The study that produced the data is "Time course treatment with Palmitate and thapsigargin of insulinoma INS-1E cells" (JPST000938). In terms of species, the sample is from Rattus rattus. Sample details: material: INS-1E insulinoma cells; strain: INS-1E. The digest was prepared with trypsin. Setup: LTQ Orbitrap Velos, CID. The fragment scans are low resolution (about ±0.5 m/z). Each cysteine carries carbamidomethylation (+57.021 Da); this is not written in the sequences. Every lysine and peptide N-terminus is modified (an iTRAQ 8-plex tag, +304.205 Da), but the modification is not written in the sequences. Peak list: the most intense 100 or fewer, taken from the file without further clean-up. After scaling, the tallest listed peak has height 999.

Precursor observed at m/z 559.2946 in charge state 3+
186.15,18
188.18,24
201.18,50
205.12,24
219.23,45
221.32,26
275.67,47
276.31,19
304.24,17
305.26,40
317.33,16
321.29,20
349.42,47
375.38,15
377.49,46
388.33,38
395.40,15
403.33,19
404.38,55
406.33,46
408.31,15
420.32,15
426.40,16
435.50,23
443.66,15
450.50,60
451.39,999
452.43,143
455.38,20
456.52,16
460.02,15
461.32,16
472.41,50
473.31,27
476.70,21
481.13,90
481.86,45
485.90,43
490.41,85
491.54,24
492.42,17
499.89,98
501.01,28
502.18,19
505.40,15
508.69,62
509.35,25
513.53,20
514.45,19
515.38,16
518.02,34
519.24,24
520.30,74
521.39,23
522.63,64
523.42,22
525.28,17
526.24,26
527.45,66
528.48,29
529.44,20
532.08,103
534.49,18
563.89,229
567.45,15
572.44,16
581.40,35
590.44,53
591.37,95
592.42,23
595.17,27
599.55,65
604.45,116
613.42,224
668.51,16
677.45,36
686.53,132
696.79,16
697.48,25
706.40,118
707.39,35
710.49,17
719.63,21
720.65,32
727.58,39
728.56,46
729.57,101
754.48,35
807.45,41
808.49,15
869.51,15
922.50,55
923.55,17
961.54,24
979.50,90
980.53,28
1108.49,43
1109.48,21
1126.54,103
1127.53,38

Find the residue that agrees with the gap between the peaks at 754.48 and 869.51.
Observed difference: 115.03. Matching residue: aspartate (D). Residue mass: 115.03.

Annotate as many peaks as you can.
mz,ion
451.39,y1 +K
697.48,y3 +M(+15.99)V
754.48,y4 +G
869.51,y5 +D
485.90,y6^2 +T
406.33,b1 +T
520.30,b2 +N
591.37,b3 +A
706.40,b4 +D
807.45,b5 +T
404.38,b5^2
922.50,b6 +D
979.50,b7 +G
490.41,b7^2
1126.54,b8 +M(+15.99)
563.89,b8^2
613.42,b9^2 +V
481.13,b7-18^2
1108.49,b8-18
604.45,b9-18^2
452.43,y1 isotope
521.39,b2 isotope
592.42,b3 isotope
707.39,b4 isotope
808.49,b5 isotope
923.55,b6 isotope
980.53,b7 isotope
1127.53,b8 isotope

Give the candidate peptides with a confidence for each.
TNADTDGM(+15.99)VK
Posterior probability: 99%